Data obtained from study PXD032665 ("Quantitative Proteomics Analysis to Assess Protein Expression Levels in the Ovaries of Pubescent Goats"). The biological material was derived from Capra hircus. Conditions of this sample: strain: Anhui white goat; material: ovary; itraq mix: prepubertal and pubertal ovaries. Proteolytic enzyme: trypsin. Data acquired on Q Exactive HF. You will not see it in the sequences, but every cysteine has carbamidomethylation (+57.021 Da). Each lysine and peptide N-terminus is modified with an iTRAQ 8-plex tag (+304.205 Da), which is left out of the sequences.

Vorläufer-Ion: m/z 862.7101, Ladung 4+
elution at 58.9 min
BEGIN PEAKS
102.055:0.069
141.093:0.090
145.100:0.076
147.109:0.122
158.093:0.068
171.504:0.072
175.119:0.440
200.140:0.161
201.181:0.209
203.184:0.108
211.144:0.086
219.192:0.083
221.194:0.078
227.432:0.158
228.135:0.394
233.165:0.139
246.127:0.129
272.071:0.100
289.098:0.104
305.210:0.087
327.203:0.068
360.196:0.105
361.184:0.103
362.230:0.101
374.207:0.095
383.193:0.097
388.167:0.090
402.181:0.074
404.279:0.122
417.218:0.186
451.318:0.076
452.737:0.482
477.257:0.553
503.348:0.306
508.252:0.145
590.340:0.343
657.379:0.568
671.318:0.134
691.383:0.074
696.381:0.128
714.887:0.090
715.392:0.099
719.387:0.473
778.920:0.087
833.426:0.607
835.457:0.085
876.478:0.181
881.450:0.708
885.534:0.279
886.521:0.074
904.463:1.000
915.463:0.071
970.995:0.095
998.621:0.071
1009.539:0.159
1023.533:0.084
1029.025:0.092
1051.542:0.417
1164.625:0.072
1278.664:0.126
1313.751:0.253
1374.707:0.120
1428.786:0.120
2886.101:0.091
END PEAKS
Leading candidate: GDLENAFLNLVQCIQN[Deamidated]KPLYFADR
Estimated probability: 0.99
Modifications: deamidation on N16; Precursor mass error: -0.1 ppm; Intensity explained: 69%; Bonds covered: 20 of 23; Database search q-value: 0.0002; Order not shown by the fragments: V11-Q12, P18-L19, A22-D23
Fragment ions:
BEGIN PEAKS
102.055:0.069 [E immonium]
141.093:0.090 [?]
145.100:0.076 [?]
147.109:0.122 [?]
158.093:0.068 [y1-NH3]
171.504:0.072 [?]
175.119:0.440 [y1]
200.140:0.161 [internal LN-CO]
201.181:0.209 [?]
203.184:0.108 [?]
211.144:0.086 [internal PL]
219.192:0.083 [?]
221.194:0.078 [?]
227.432:0.158 [?]
228.135:0.394 [internal LN]
233.165:0.139 [?]
246.127:0.129 [?]
272.071:0.100 [?]
289.098:0.104 [internal QC]
305.210:0.087 [intact tag]
327.203:0.068 [internal NLV]
360.196:0.105 [?]
361.184:0.103 [y3]
362.230:0.101 [b1]
374.207:0.095 [internal PLY]
383.193:0.097 [?]
388.167:0.090 [internal VQC]
402.181:0.074 [internal QCI]
404.279:0.122 [?]
417.218:0.186 [?]
451.318:0.076 [?]
452.737:0.482 [?]
477.257:0.553 [b2]
503.348:0.306 [?]
508.252:0.145 [y4]
590.340:0.343 [b3]
657.379:0.568 [y8^2]
671.318:0.134 [y5]
691.383:0.074 [?]
696.381:0.128 [?]
714.887:0.090 [y9^2]
715.392:0.099 [y9^2 isotope]
719.387:0.473 [b4]
778.920:0.087 [y10^2]
833.426:0.607 [b5]
835.457:0.085 [y11^2]
876.478:0.181 [?]
881.450:0.708 [y7]
885.534:0.279 [?]
886.521:0.074 [?]
904.463:1.000 [b6]
915.463:0.071 [y12^2]
970.995:0.095 [y13-NH3^2]
998.621:0.071 [?]
1009.539:0.159 [?]
1023.533:0.084 [a7]
1029.025:0.092 [y14^2]
1051.542:0.417 [b7]
1164.625:0.072 [b8]
1278.664:0.126 [b9]
1313.751:0.253 [y8]
1374.707:0.120 [b10-NH3]
1428.786:0.120 [y9]
2886.101:0.091 [?]
END PEAKS